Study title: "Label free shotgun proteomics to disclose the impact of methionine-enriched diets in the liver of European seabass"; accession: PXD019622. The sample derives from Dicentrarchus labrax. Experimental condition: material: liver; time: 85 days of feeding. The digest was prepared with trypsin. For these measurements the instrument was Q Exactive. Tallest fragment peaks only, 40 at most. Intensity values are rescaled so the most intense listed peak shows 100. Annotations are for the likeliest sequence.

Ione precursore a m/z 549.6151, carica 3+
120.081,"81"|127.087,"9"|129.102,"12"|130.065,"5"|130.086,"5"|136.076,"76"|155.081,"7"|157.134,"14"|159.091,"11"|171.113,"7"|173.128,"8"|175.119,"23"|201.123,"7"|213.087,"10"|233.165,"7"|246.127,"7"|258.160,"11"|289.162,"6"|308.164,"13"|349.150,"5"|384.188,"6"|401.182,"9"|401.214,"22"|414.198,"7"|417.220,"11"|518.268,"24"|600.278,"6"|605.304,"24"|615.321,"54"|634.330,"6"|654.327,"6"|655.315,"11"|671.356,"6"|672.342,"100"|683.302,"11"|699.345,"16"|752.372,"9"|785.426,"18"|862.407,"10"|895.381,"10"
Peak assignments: {"internal-GP-28": 127.087, "imm(Y)": 136.076, "internal-GP": 155.081, "imm(W)": 159.091, "internal-LG": 171.113, "y1": 175.119, "a2": 258.160, "y2": 289.162, "y5^2": 308.164, "internal-GGAY": 349.150, "internal-GPTQ": 384.188, "b3": 401.182, "y3": 417.220, "y4": 518.268, "y5": 615.321, "y6-18": 654.327, "y6-17": 655.315, "y6": 672.342, "b7": 699.345, "y7": 785.426, "b8": 862.407}
Possible peptides:
1) WVDLGGAYIGPTQNR [0.99]
Mods: none
Elemental formula: C74H111N21O22
Calculated monoisotopic mass: 1645.8213 Da
Intensity explained: 63%
Bond coverage: 9 of 14
Species: Dicentrarchus labrax
Measured neutral mass: 1645.823 Da